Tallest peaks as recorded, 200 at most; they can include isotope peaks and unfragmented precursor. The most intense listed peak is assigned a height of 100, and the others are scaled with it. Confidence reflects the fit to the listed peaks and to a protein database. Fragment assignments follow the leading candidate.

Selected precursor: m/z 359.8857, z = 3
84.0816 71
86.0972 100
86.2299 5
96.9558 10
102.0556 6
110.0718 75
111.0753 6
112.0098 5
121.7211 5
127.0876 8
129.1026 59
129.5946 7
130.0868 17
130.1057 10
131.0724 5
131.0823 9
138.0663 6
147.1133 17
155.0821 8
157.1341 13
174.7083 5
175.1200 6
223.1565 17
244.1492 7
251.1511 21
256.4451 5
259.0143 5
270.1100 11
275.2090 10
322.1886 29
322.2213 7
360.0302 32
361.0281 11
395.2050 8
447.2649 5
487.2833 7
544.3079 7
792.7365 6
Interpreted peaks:
y1: 147.1133
y2: 275.2090
y4(2+): 244.1492
y5: 544.3079
y8(2+): 447.2649
b3: 322.1886
y1-18: 129.1026
y1-17: 130.0868
y2-17(2+): 129.5946
a2: 157.1341
int. GP-28: 127.0876
int. GP: 155.0821
int. LH-28: 223.1565
int. LH: 251.1511
int. GPD: 270.1100
imm(K-17): 84.0816
imm(L/I): 86.0972
imm(H): 110.0718
imm(H) isotope: 111.0753
y1-18 isotope: 130.1057
Peptide candidates:
* ALHIVGPDKK (high, 99%)
Molecular formula: C49H84N14O13 | Theoretical neutral mass: 1076.6342 Da | Mass error: +1.0 ppm | Explained intensity: 78% | Bond coverage: 6 of 9 | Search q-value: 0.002 | Order taken from the database: A1-L2, I4-V5, P7-D8

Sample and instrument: Proteins were subjected to digestion with trypsin. Note that fragmentation was by HCD.